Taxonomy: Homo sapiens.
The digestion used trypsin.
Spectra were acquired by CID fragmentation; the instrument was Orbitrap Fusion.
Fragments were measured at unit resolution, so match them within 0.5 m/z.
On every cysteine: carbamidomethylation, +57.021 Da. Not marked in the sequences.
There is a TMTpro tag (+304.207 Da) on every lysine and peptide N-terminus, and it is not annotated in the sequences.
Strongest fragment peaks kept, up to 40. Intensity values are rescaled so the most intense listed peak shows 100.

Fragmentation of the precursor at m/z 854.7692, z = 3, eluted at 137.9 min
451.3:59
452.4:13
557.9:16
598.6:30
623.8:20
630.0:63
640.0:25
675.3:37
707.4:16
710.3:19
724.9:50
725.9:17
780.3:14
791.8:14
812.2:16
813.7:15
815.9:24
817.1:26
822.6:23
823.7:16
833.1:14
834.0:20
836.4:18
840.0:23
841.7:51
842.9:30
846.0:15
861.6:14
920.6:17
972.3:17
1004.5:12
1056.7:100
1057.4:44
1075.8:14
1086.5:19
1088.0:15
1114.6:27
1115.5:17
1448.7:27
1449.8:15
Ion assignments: 451.3 y1, 598.6 y2, 841.7 y4, 1114.6 y6, 557.9 y6++, 780.3 y10++, 1004.5 b7, 640.0 b9++, 675.3 b10++, 1448.7 b11, 724.9 b11++, 861.6 b13++, 1056.7 b16++, 452.4 y1 M+1, 842.9 y4 M+1, 1115.5 y6 M+1, 1449.8 b11 M+1
Top candidate: GIDVDAENCAVCIENFK, fairly confident, 90%
Theoretical neutral mass: 2561.2751 Da
Precursor error: +4.2 ppm
Matched intensity: 53%
Backbone bonds with an ion: 7 of 16
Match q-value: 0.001
Protein match: E3 ubiquitin-protein ligase RNF149 (RNF149, Q8NC42)
Protein's organism: Homo sapiens
Measured neutral mass: 2561.286 Da
Stretches of unproven order: G1-E7, N8-C9, C12-I13, E14-N15